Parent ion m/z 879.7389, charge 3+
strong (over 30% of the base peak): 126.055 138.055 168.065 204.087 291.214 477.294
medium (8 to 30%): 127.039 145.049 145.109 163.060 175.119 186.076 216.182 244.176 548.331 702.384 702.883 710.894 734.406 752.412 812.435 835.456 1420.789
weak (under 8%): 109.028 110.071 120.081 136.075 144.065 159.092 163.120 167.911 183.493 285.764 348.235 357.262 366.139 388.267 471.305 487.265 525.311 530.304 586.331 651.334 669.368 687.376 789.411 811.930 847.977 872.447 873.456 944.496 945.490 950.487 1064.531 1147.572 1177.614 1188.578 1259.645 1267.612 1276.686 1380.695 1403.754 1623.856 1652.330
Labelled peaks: y1+ +K[+144.1021] (291.214), y2+ +W (477.294), y3+ +A (548.331), y4+ +W (734.406), y5+ +T (835.456), y6+ +D (950.487), y7+ +N (1064.531), y8+ +I (1177.614), b1+ +[+144.1021]-V (244.176), b2+ +I (357.262), b3+ +N (471.305), b4+ +D (586.331), b5+ +T (687.376), b6+ +W (873.456), b7+ +A (944.496), b5-H2O+ (669.368), a1+ (216.182), HexNAc fragment oxonium (138.055), HexNAc fragment oxonium (144.065), HexNAc-2H2O oxonium (168.065), HexNAc-H2O oxonium (186.076), HexNAc oxonium (204.087), HexHexNAc oxonium (366.139), Y0++ (710.894), Y1++ (812.435), Y0+ (1420.789), Y1+ (1623.856), immonium W (159.092), tag ion (145.109)
Interpretation: [+144.1021]-VIN[+1216.4229]DTWAWK[+144.1021] (prob. 0.90)
Mods: an iTRAQ 4-plex tag on the N-terminus, an N-glycan of composition HexNAc2Hex5 on N3 and an iTRAQ 4-plex tag on K9
Chemical formula: C108[13C]6H177N17[15N]2O51
Theoretical neutral mass: 2636.1983 Da
Intensity explained: 68%
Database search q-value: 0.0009
Species: Mus musculus

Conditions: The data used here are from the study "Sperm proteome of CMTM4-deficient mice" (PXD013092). Sample organism: Mus musculus. Sample details: material: sperm; itraq mix: Cmtm4 knockout and wild type. Cleaved with trypsin. For these measurements the instrument was Q Exactive.